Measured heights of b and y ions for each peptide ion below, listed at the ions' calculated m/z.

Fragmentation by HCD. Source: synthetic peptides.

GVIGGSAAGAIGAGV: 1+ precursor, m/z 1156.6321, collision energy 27
mz = 175.108 | rel_int = 30 | id = y2
mz = 303.166 | rel_int = 110 | id = y4
mz = 384.224 | rel_int = 90 | id = b5
mz = 416.250 | rel_int = 150 | id = y5
mz = 471.256 | rel_int = 90 | id = b6
mz = 487.287 | rel_int = 50 | id = y6
mz = 542.293 | rel_int = 120 | id = b7
mz = 544.309 | rel_int = 140 | id = y7
mz = 613.330 | rel_int = 240 | id = b8
mz = 615.346 | rel_int = 230 | id = y8
mz = 670.352 | rel_int = 210 | id = b9
mz = 686.383 | rel_int = 90 | id = y9
mz = 741.389 | rel_int = 1000 | id = b10
mz = 773.415 | rel_int = 50 | id = y10
mz = 830.437 | rel_int = 50 | id = y11
mz = 854.473 | rel_int = 590 | id = b11
mz = 887.458 | rel_int = 120 | id = y12
mz = 911.495 | rel_int = 210 | id = b12
mz = 982.532 | rel_int = 300 | id = b13
mz = 1000.542 | rel_int = 80 | id = y13
mz = 1039.553 | rel_int = 110 | id = b14

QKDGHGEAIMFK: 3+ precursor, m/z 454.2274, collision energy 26
mz = 147.113 | rel_int = 910 | id = y1
mz = 257.161 | rel_int = 120 | id = b2
mz = 294.181 | rel_int = 630 | id = y2
mz = 398.207 | rel_int = 50 | id = y7^2
mz = 425.222 | rel_int = 460 | id = y3
mz = 466.737 | rel_int = 150 | id = y8^2
mz = 468.730 | rel_int = 50 | id = b9^2
mz = 495.247 | rel_int = 360 | id = y9^2
mz = 534.251 | rel_int = 130 | id = b10^2
mz = 538.306 | rel_int = 250 | id = y4
mz = 552.761 | rel_int = 1000 | id = y10^2
mz = 607.785 | rel_int = 140 | id = b11^2
mz = 609.343 | rel_int = 530 | id = y5
mz = 616.808 | rel_int = 240 | id = y11^2
mz = 738.385 | rel_int = 250 | id = y6
mz = 795.407 | rel_int = 850 | id = y7
mz = 936.453 | rel_int = 40 | id = b9

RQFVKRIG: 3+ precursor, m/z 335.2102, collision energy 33
mz = 189.123 | rel_int = 20 | id = y2
mz = 285.167 | rel_int = 790 | id = b2
mz = 286.698 | rel_int = 10 | id = y5^2
mz = 345.224 | rel_int = 240 | id = y3
mz = 408.254 | rel_int = 20 | id = b6^2
mz = 432.235 | rel_int = 450 | id = b3
mz = 473.319 | rel_int = 1000 | id = y4
mz = 531.304 | rel_int = 40 | id = b4
mz = 572.388 | rel_int = 230 | id = y5
mz = 659.399 | rel_int = 30 | id = b5
mz = 719.456 | rel_int = 40 | id = y6
mz = 847.515 | rel_int = 10 | id = y7

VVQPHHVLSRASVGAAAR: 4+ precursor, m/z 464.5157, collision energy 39
mz = 175.119 | rel_int = 360 | id = y1
mz = 199.144 | rel_int = 60 | id = b2
mz = 246.156 | rel_int = 30 | id = y2
mz = 317.193 | rel_int = 30 | id = y3
mz = 388.230 | rel_int = 30 | id = y4
mz = 424.255 | rel_int = 20 | id = b4
mz = 432.249 | rel_int = 160 | id = y13^3
mz = 445.252 | rel_int = 160 | id = y5
mz = 473.265 | rel_int = 80 | id = y10^2
mz = 477.936 | rel_int = 160 | id = y14^3
mz = 510.287 | rel_int = 50 | id = y15^3
mz = 529.807 | rel_int = 450 | id = y11^2
mz = 544.320 | rel_int = 60 | id = y6
mz = 579.341 | rel_int = 760 | id = y12^2
mz = 631.352 | rel_int = 120 | id = y7
mz = 647.871 | rel_int = 1000 | id = y13^2
mz = 702.389 | rel_int = 100 | id = y8
mz = 716.400 | rel_int = 310 | id = y14^2
mz = 764.926 | rel_int = 290 | id = y15^2

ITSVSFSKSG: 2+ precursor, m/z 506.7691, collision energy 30
mz = 163.071 | rel_int = 90 | id = y2
mz = 215.139 | rel_int = 610 | id = b2
mz = 291.166 | rel_int = 160 | id = y3
mz = 302.171 | rel_int = 20 | id = b3
mz = 356.187 | rel_int = 40 | id = y7^2
mz = 378.198 | rel_int = 220 | id = y4
mz = 450.227 | rel_int = 110 | id = y9^2
mz = 525.267 | rel_int = 170 | id = y5
mz = 612.299 | rel_int = 680 | id = y6
mz = 711.367 | rel_int = 190 | id = y7
mz = 798.399 | rel_int = 1000 | id = y8
mz = 899.447 | rel_int = 500 | id = y9